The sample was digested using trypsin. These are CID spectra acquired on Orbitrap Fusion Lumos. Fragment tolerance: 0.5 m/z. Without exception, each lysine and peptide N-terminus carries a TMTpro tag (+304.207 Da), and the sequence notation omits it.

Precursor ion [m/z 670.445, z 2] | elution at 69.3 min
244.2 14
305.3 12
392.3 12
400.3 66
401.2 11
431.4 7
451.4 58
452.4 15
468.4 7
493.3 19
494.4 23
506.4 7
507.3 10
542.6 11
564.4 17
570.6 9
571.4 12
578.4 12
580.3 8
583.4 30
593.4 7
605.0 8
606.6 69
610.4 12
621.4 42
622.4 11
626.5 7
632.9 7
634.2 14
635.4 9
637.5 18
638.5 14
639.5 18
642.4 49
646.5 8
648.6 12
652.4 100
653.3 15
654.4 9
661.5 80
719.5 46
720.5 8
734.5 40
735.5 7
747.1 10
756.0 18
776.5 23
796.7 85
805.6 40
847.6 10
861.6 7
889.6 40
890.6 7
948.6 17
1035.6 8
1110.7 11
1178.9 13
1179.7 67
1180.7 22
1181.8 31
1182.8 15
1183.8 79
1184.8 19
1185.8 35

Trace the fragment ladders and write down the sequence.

For precursor m/z 670.445 and charge 2+: neutral mass 1338.875 Da.

y ladder, read from the C-terminal end, beginning with water plus a proton (19.018):
y1 451.4: +432.4 = K(+304.21)
y2 564.4: +113.0 = L/I
y3 621.4: +57.0 = G
y4 734.5: +113.1 = L/I
y5 847.6: +113.1 = L/I
y6 948.6: +101.0 = T
From the final y ion to the full peptide (MH+): 391.3 = S with the terminal +304.21

b series from the N-terminal end, starting value H+ (1.007):
b1 392.3: +391.3 = S with the terminal +304.21
b2 493.3: +101.0 = T
b3 606.6: +113.3 = L/I
b4 719.5: +112.9 = L/I
b5 776.5: +57.0 = G
b6 889.6: +113.1 = L/I
MH+ less water exceeds the last b ion by 432.3, corresponding to K(+304.21)

STILGLK, calculated mass 1338.873 Da, is the peptide that was matched. The mass differences alone cannot distinguish L from I.

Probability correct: 0.95
Peak assignments: 661.5: prec-H2O²⁺, 606.6: b3, 451.4: y1, 719.5: b4, 621.4: y3, 734.5: y4, 889.6: b6, 776.5: b5, 493.3: b2, 564.4: y2, 948.6: y6, 452.4: y1 iso1, 392.3: b1, 578.4: a3, 622.4: y3 iso1, 847.6: y5, 720.5: b4 iso1, 735.5: y4 iso1, 890.6: b6 iso1, 861.6: a6